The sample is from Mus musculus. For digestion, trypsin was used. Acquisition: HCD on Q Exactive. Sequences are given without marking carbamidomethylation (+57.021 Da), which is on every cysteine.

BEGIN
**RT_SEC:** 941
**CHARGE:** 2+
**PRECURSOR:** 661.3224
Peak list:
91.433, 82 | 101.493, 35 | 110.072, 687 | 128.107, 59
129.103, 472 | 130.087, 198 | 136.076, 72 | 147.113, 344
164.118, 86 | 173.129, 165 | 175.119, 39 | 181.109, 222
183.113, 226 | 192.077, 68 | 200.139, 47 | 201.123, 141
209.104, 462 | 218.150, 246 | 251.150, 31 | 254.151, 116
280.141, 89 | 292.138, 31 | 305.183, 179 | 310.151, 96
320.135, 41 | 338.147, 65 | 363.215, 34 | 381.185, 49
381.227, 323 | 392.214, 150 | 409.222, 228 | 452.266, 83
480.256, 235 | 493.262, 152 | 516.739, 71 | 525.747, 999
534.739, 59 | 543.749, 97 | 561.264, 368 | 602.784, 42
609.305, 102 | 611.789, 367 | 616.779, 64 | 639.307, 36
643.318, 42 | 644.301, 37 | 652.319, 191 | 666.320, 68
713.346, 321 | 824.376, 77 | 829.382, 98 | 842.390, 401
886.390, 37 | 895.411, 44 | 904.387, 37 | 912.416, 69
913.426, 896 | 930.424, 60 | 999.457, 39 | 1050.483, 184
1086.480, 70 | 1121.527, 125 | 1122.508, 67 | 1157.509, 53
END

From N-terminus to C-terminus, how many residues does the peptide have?
Number of residues: 13.

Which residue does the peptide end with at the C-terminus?
K, lysine.

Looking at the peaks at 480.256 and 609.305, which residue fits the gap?
Gap: 129.049 | Match: glutamate (E) | Residue mass: 129.043

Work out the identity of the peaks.
147.113 -> y1 +K; 218.150 -> y2 +A; 305.183 -> y3 +S; 392.214 -> y4 +S; 493.262 -> y5 +T; 713.346 -> y7 +GY; 842.390 -> y8 +E; 913.426 -> y9 +A; 1050.483 -> y10 +H; 525.747 -> y10++; 1121.527 -> y11 +A; 561.264 -> y11++; 611.789 -> y12++ +T; 201.123 -> b2 +VT; 409.222 -> b4 +AH; 480.256 -> b5 +A; 609.305 -> b6 +E; 666.320 -> b7 +G; 829.382 -> b8 +Y; 930.424 -> b9 +T; 129.103 -> y1-H2O; 130.087 -> y1-NH3; 200.139 -> y2-H2O; 824.376 -> y8-H2O; 895.411 -> y9-H2O; 516.739 -> y10-H2O++; 602.784 -> y12-H2O++; 183.113 -> b2-H2O; 254.151 -> b3-H2O; 912.416 -> b9-H2O; 999.457 -> b10-H2O; 1086.480 -> b11-H2O; 543.749 -> b11-H2O++; 173.129 -> a2; 381.227 -> a4; 652.319 -> precursor-H2O++; 181.109 -> int(AH-CO); 209.104 -> int(AH); 280.141 -> int(AHA); 292.138 -> int(TAH-H2O); 310.151 -> int(TAH); 320.135 -> int(HAE-H2O); 338.147 -> int(HAE); 381.185 -> int(TAHA); 110.072 -> H immonium; 136.076 -> Y immonium

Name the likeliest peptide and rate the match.
VTAHAEGYTSSAK [99%]